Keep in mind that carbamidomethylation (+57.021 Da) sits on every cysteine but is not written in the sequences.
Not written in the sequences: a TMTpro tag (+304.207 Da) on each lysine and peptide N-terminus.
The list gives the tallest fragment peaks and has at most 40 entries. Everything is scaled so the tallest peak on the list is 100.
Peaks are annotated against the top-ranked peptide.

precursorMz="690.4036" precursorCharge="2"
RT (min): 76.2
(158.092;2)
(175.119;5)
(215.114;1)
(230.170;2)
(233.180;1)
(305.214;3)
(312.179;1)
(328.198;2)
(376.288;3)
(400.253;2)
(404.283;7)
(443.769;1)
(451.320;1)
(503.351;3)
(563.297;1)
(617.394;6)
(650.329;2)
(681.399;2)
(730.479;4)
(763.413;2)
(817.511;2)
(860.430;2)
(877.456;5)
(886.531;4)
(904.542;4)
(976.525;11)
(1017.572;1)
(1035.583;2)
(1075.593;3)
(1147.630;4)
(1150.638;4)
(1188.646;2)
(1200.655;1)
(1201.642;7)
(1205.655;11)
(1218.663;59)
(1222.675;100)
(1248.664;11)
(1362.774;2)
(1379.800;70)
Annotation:
* 158.09 = y1-NH3
* 175.12 = y1
* 215.11 = y2-NH3
* 305.21 = intact tag
* 328.20 = y3-NH3
* 376.29 = a1
* 404.28 = b1
* 503.35 = b2
* 563.30 = y5
* 617.39 = b3
* 650.33 = y6
* 681.40 = parent-H2O++
* 730.48 = b4
* 763.41 = y7
* 817.51 = b5
* 860.43 = y8-NH3
* 877.46 = y8
* 886.53 = b6-H2O
* 904.54 = b6
* 976.53 = y9
* 1017.57 = b7-H2O
* 1035.58 = b7
* 1379.80 = parent
Candidate: VVNISSMLGR
Reliability: secure
Modified residues: only the fixed ones
Formula: C53[13C]7H107N15[15N]2O17S
Calculated mass: 1378.7927 Da
Precursor error: -0.0 ppm
Matched intensity: 40%
Backbone bonds with an ion: 8 of 9
Source protein: D-beta-hydroxybutyrate dehydrogenase, mitochondrial (Bdh1, P29147)
Residues: 190-199
Neutral mass: 1378.793 Da

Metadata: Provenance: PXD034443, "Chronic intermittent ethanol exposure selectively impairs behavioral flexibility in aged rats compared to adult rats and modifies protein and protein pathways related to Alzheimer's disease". The sample material stems from Rattus norvegicus. The sample: material: hippocampus; time: aged (70 weeks old at start); tmt mix: ethanol gavage and water gavage rats; fraction: 20. Enzyme used for proteolysis: trypsin. Which instrument? Q Exactive HF.